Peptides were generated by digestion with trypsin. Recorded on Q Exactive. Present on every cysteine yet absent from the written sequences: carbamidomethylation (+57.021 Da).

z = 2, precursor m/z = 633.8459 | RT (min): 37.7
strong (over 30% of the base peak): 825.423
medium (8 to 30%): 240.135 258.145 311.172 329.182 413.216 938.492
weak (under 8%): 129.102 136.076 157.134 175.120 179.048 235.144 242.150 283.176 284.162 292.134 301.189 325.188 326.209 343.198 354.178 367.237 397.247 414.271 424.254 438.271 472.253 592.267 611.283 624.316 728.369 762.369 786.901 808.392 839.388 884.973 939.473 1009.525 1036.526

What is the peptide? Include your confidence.
GSIALPGAQPAER (very strong, 99%)

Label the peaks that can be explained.
y_1: 175.120
y_4: 472.253
y_7: 728.369
y_8: 825.423
y_8(2+): 413.216
b_3: 258.145
b_4: 329.182
y_8-NH3: 808.392
b_3-H2O: 240.135
b_4-H2O: 311.172
b_5-H2O: 424.254
a_4: 301.189
int. PGAQ: 354.178

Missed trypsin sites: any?
It has none.

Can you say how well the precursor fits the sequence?
Error +3.5 ppm vs. calculated m/z 633.8437.

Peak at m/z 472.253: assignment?
Assignment for m/z 472.253: y_4, i.e. the last 4 residues (PAER), charge 1+.

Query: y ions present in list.
y1, y4, y7 and y8.